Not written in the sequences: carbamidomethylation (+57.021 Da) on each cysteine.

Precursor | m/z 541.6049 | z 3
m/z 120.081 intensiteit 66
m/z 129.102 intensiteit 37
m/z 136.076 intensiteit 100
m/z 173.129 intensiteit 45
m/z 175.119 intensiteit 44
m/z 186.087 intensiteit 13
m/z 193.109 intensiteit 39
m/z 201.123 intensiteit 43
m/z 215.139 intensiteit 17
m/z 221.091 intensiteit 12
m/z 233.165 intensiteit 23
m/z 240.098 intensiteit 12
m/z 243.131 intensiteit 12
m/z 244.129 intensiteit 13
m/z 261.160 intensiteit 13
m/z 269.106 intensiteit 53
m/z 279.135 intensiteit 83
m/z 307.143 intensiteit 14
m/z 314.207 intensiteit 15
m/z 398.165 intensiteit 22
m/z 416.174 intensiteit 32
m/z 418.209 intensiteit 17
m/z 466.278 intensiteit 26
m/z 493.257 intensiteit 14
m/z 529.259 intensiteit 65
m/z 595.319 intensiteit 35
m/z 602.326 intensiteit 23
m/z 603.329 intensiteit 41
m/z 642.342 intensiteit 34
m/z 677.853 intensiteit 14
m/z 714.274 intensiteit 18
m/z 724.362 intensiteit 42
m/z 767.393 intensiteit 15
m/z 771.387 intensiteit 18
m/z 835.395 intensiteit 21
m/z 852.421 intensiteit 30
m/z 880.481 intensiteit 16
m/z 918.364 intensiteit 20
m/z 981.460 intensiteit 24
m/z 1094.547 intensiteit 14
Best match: HMFILEQEEYKR
Match confidence: very strong, 99%
Also possible: none
Modifications: none
Molecular formula: C73H111N19O21S
Backbone bonds with an ion: 9 of 11
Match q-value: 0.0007
From protein: Uncharacterized protein (NEMVEDRAFT_v1g93924, A7RUG0)
Precursor neutral mass: 1621.793 Da
Ions assigned: imm(F) = 120.081; imm(Y) = 136.076; y1 = 175.119; internal-LE-CO = 215.139; internal-FI-CO = 233.165; internal-LE = 243.131; internal-FI = 261.160; b2 = 269.106; b3-H2O = 398.165; b3 = 416.174; y3 = 466.278; b4 = 529.259; y4 = 595.319; b5 = 642.342; y10++ = 677.853; y5 = 724.362; b6 = 771.387; y6-NH3 = 835.395; y6 = 852.421; y7 = 981.460; y8 = 1094.547

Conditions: Species sampled: Nematostella vectensis. The study compares proteomes, especially toxin abundances, across life stages of the sea anemone Nematostella vectensis. Unfertilized eggs (4 replicates) were re-run separately from other stages to avoid carry-over of abundant adult toxins, and one adult female sample was re-run for comparability with the earlier dataset. Proteins were subjected to digestion with trypsin. The measurements used Q Exactive as the mass spectrometer and HCD for fragmentation.